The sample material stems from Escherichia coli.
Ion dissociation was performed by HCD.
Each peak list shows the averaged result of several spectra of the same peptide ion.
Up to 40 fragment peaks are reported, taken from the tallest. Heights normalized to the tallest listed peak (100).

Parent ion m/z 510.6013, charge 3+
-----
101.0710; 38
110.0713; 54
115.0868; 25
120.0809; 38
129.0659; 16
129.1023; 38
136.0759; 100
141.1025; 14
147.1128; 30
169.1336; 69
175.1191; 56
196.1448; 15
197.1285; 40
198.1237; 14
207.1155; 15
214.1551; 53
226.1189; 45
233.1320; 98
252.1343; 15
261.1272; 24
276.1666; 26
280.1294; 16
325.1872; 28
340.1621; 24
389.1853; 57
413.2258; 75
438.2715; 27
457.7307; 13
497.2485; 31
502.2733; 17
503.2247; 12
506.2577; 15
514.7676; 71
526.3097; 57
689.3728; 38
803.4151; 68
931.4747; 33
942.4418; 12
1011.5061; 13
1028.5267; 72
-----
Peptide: M(+15.99)LQIPQNYIHTR 0.99
Modified residues: oxidation on M1
Theoretical neutral mass: 1528.7820 Da
Backbone bonds with an ion: 10 of 11
Protein match: Uncharacterized protein YeaR (yeaR, P64488)
Protein positions: 1-12
Species: Escherichia coli
Order taken from the database: M1-L2
What each peak is:
  136.0759 immonium Y
  233.1320 a2
  413.2258 y3
  1028.5267 y8
  514.7676 y8 2+
  803.4151 y6
  389.1853 b3
  526.3097 y4
  175.1191 y1
  110.0713 immonium H
  226.1189 int. PQ
  197.1285 b2-CH4SO
  689.3728 y5
  101.0710 immonium Q
  931.4747 y7
  325.1872 b3-CH4SO
  438.2715 b4-CH4SO
  276.1666 y2
  340.1621 int. PQN
  261.1272 b2
  502.2733 b4
  207.1155 y3 2+
  506.2577 y8-NH3 2+
  198.1237 int. PQ-CO
  457.7307 y7-NH3 2+
  1011.5061 y8-NH3
  503.2247 int. PQNY